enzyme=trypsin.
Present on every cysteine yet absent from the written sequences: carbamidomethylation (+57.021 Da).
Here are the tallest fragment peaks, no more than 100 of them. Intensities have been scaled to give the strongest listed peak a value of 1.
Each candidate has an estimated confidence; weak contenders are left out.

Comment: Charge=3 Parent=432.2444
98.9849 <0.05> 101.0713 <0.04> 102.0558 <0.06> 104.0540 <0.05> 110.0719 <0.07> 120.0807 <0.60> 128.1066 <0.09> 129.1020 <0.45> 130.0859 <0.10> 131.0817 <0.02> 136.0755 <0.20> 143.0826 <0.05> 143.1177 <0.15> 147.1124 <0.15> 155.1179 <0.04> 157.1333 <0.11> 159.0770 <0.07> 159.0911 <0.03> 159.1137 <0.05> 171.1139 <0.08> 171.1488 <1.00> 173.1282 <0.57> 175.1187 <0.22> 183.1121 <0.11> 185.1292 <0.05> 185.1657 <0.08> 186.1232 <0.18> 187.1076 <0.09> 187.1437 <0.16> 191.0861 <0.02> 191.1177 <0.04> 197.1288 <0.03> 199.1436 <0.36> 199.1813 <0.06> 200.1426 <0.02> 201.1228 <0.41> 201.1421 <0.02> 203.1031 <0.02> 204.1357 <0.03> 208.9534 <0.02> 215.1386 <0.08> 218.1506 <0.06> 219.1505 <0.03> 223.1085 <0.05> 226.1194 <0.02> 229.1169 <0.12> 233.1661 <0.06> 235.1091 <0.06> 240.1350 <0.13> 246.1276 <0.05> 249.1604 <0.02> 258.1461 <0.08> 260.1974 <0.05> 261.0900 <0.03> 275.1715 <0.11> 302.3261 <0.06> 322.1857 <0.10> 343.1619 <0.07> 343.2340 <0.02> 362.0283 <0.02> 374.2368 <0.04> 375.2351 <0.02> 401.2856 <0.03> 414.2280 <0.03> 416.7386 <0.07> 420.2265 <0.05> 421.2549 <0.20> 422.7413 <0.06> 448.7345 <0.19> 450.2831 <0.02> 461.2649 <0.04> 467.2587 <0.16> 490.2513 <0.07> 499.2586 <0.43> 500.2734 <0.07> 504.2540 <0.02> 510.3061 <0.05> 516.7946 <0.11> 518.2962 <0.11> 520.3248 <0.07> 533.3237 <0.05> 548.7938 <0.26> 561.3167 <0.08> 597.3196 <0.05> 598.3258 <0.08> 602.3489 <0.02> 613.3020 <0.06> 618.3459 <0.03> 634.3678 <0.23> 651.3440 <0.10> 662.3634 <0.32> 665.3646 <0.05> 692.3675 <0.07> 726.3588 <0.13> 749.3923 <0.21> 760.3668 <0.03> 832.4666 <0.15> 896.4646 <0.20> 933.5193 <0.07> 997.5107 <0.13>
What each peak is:
147.1124: y1 +K
450.2831: y3 +FR
597.3196: y4 +M[Oxidation]
726.3588: y5 +E
420.2265: y6^2 +I
896.4646: y7 +G
448.7345: y7^2
997.5107: y8 +T
499.2586: y8^2
548.7938: y9^2 +V
598.3258: y10^2 +V
199.1436: b2 +VV
129.1020: y1-H2O
130.0859: y1-NH3
662.3634: y5-CH4SO
832.4666: y7-CH4SO
416.7386: y7-CH4SO^2
933.5193: y8-CH4SO
467.2587: y8-CH4SO^2
490.2513: y8-H2O^2
516.7946: y9-CH4SO^2
171.1488: a2
240.1350: internal VTG-H2O
258.1461: internal VTG
102.0558: imm E
104.0540: imm M
120.0807: imm F
Match: VVVTGIEM[Oxidation]FRK
Confidence: 99%
Molecular formula: C58H99N15O16S | Mass error: -0.1 ppm | Backbone bonds with an ion: 9 of 10